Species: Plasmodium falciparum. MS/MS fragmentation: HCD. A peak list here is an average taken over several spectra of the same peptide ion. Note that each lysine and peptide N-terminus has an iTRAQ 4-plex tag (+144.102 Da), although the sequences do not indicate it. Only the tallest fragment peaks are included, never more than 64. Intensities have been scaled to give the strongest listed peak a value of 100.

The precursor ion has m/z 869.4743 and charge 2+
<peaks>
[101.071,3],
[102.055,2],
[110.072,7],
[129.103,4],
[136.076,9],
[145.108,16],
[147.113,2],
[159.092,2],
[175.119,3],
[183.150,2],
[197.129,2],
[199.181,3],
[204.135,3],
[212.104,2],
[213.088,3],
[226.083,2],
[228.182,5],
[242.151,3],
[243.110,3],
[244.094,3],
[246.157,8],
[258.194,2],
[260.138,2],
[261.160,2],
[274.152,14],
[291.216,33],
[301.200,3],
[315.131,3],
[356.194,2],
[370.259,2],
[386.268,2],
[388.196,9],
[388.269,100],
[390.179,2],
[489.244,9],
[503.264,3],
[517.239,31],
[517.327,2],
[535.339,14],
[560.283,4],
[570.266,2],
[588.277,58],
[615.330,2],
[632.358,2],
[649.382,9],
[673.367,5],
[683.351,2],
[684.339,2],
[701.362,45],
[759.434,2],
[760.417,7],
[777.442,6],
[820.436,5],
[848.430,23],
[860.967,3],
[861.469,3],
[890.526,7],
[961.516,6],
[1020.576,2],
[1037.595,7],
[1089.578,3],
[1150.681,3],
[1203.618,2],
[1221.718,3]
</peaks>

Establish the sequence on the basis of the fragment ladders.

A precursor at m/z 869.4743 with charge 2+ means a neutral mass of 1736.934 Da.

y ions, from the C-terminus, starting at water plus a proton (19.018):
y1 291.216: +272.198 = K(+144.10)
y2 388.269: +97.053 = P
y3 535.339: +147.070 = F
y4 649.382: +114.043 = N
y5 777.442: +128.060 = Q
y6 890.526: +113.084 = L/I
y7 1037.595: +147.069 = F
y8 1150.681: +113.086 = L/I
y9 1221.718: +71.037 = A
How far from the last y ion to MH+? 516.22 = an unassigned stretch

b series read N-terminus first; origin at a proton (1.007):
b1 274.152: +273.145 = E with the terminal +144.10
b2 388.196: +114.044 = N
b3 517.239: +129.043 = E
b4 588.277: +71.038 = A
b5 701.362: +113.085 = L/I
b6 848.430: +147.068 = F
b7 961.516: +113.086 = L/I
b8 1089.578: +128.062 = Q
b9 1203.618: +114.040 = N
Delta (MH+ - H2O - last b): 516.31 = an unassigned stretch

The matching peptide is ENEALFLQNFPK; 1736.934 Da is its calculated mass. Caveat: nothing in these steps tells L from I.

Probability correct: 99%
Annotated peaks: 101.071 immonium Q, 102.055 immonium E, 145.108 intact tag, 226.083 internal NE-H2O, 242.151 internal LQ, 243.110 internal QN, 244.094 internal NE, 246.157 a1, 261.160 internal LF, 274.152 b1, 291.216 y1, 315.131 internal NEA, 356.194 internal LQN, 370.259 y2-H2O, 388.196 b2, 388.269 y2, 390.179 internal QNF, 489.244 a3, 503.264 internal FLQN, 517.239 b3, 517.327 y3-H2O, 535.339 y3, 560.283 a4, 570.266 b4-H2O, 588.277 b4, 632.358 y4-NH3, 649.382 y4, 673.367 a5, 683.351 b5-H2O, 684.339 b5-NH3, 701.362 b5, 760.417 y5-NH3, 777.442 y5, 820.436 a6, 848.430 b6, 860.967 p-NH3++, 861.469 p-NH3++ isotope, 890.526 y6, 961.516 b7, 1020.576 y7-NH3, 1037.595 y7, 1089.578 b8, 1150.681 y8, 1203.618 b9, 1221.718 y9